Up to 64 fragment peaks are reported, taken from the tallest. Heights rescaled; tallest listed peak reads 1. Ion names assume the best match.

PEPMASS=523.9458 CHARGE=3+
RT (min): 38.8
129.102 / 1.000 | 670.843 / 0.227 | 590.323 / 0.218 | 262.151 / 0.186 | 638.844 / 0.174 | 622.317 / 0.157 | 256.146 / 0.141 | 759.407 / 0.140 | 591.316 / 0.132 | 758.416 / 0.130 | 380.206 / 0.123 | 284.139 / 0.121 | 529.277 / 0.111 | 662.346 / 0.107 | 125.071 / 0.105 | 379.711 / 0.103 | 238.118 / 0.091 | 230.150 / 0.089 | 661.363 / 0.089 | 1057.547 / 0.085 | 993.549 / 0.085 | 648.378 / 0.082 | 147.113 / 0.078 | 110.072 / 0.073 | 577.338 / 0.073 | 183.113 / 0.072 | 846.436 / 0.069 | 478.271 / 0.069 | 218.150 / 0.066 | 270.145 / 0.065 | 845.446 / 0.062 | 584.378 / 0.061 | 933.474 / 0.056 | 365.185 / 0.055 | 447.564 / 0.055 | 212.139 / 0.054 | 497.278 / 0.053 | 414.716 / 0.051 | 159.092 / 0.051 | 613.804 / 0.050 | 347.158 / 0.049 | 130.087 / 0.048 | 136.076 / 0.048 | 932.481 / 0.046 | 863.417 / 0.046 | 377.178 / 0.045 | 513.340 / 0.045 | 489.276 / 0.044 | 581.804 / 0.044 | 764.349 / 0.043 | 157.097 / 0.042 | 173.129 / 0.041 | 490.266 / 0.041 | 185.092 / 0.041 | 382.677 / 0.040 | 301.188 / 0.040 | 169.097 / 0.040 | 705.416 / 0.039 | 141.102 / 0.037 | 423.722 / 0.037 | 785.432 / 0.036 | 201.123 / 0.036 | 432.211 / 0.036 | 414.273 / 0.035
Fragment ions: 129.102 is y1-H2O | 670.843 is y12 2+ | 638.844 is y12-CH4SO 2+ | 622.317 is y11 2+ | 529.277 is y10 2+ | 230.150 is b2 | 1057.547 is y10 | 993.549 is y10-CH4SO | 648.378 is y6 | 147.113 is y1 | 110.072 is immonium H | 577.338 is y5 | 478.271 is y4 | 218.150 is y2 | 584.378 is y6-CH4SO | 365.185 is y3 | 447.564 is y12 3+ | 212.139 is b2-H2O | 497.278 is y10-CH4SO 2+ | 159.092 is immonium W | 613.804 is y11-NH3 2+ | 130.087 is y1-NH3 | 513.340 is y5-CH4SO | 490.266 is y13 3+ | 301.188 is y3-CH4SO | 785.432 is y7 | 201.123 is y2-NH3 | 414.273 is y4-CH4SO
Ranking:
1. TKPWGTNHAVLM[+15.9949]AK: 99%
Modified residues: oxidation on M12
Theoretical neutral mass: 1568.8133 Da
Precursor mass error: +1.4 ppm
Share of listed intensity explained: 52%
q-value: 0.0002
Protein match: Uncharacterized protein (PBR_2836, D8DT83)
Residues: 95-108
Measured neutral mass: 1568.816 Da
Residues whose order the peaks leave open: G5-N7
Apparently also in the isolation window: LSSPATLNSR, charge 2, m/z 523.29; its peaks: 262.151 is y2 | 489.276 is y4 | 590.323 is y5 | 661.363 is y6 | 758.416 is y7 | 845.446 is y8 | 932.481 is y9

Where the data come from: organism=Segatella baroniae B14. Prevotella bryantii B14 was grown anaerobically with or without monensin (ethanol vehicle control) and sampled over 72 h for label-free proteomics. The design compares monensin-treated and control cultures across time points, with triplicate cultures. Recorded for this sample: strain: B14; material: cells; medium: M2-B. Proteolytic enzyme: trypsin. Recorded with HCD fragmentation (instrument: Q Exactive HF).